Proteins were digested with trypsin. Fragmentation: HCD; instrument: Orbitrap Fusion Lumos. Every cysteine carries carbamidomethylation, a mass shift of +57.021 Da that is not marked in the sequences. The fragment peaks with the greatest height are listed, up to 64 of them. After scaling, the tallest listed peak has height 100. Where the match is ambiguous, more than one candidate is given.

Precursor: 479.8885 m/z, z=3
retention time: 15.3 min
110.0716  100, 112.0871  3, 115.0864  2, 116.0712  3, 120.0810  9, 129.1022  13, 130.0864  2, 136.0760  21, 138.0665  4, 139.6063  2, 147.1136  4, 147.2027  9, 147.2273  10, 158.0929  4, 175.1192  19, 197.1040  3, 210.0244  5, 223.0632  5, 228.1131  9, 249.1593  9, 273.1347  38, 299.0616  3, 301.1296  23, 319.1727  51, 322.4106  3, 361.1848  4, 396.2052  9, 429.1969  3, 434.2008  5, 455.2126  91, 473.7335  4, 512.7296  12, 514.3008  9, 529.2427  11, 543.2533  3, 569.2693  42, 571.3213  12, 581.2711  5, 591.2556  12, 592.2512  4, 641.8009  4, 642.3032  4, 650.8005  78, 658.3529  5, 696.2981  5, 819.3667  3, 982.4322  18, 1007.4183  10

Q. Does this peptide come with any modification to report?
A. No modifications to list.

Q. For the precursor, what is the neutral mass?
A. 1436.644 Da, which is the difference m/z − 1.00728 multiplied by 3.

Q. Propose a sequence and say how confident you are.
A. HYLDGRDFDGSR (confident, 99%)

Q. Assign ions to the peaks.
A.
| m/z | ion |
|---|---|
| 110.0716 | imm H |
| 112.0871 | imm R-NH3 |
| 120.0810 | imm F |
| 136.0760 | imm Y |
| 158.0929 | y1-NH3 |
| 175.1192 | y1 |
| 273.1347 | a2 |
| 301.1296 | b2 |
| 319.1727 | y3 |
| 396.2052 | b3-H2O |
| 429.1969 | b7(2+) |
| 434.2008 | y4 |
| 455.2126 | y8(2+) |
| 512.7296 | y9(2+) |
| 529.2427 | b4 |
| 569.2693 | y10(2+) |
| 581.2711 | y5 |
| 641.8009 | y11-H2O(2+) |
| 642.3032 | y11-H2O(2+) iso1 |
| 650.8005 | y11(2+) |
| 696.2981 | y6 |
| 1007.4183 | y9-NH3 |

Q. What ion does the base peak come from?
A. m/z 110.0716 represents imm H, namely the immonium ion of histidine.

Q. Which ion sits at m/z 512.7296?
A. The ion observed at m/z 512.7296 is y9(2+). It represents the last 9 residues (DGRDFDGSR), charge 2+.